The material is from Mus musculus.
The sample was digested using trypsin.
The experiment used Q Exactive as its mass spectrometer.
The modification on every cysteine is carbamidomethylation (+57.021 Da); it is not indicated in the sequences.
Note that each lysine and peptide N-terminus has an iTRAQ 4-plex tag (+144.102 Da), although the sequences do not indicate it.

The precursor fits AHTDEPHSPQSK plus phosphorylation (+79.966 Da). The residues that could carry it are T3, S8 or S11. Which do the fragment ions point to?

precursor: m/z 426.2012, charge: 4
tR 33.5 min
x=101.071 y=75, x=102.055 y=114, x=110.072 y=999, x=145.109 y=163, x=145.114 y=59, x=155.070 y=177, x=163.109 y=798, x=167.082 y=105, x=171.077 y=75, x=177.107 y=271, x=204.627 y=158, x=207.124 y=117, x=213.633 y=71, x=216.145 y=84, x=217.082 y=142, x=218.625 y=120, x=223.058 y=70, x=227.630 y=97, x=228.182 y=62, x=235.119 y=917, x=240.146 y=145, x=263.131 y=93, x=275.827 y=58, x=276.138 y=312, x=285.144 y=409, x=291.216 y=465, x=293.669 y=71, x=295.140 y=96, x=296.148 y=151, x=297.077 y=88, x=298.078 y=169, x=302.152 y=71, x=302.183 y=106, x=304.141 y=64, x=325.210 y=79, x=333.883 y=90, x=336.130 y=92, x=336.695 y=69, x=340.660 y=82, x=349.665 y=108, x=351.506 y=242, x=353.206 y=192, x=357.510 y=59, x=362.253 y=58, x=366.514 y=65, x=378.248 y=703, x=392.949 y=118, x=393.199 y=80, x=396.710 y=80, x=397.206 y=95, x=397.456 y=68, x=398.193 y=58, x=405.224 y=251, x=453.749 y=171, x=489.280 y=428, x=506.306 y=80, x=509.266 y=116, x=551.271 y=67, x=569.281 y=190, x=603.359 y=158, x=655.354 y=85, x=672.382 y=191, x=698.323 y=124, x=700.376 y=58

S8 accounts for y4²⁺ at 302.183, y2 at 378.248 and y4 at 603.359, which S11 cannot do. Putting the modification on S8 matches b4²⁺ at 285.144, b4 at 569.281 and b5 at 698.323; putting it on T3 does not. Position of the modification: S8. Written out: AHTDEPHS[Phospho]PQSK.

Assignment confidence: very high
Peak assignments: 110.072: imm(H) | 235.119: int PH | 378.248: y2 | 291.216: y1 | 489.280: y3-NH3 | 285.144: b4²⁺ | 276.138: b4-H2O²⁺ | 177.107: b2²⁺ | 405.224: y6-H3PO4²⁺ | 353.206: b2 | 672.382: y5-H3PO4 | 569.281: b4 | 453.749: y7-H3PO4²⁺ | 145.109: tag ion | 603.359: y4 | 217.082: int TD | 698.323: b5 | 218.625: b3-H2O²⁺ | 207.124: int PH-CO | 102.055: imm(E) | 349.665: b5²⁺ | 302.183: y4²⁺ | 227.630: b3²⁺ | 216.145: b1 | 340.660: b5-H2O²⁺ | 506.306: y3 | 325.210: a2 | 101.071: imm(Q) | 293.669: y4-NH3²⁺ | 336.695: y5-H3PO4²⁺ | 551.271: b4-H2O | 398.193: b6²⁺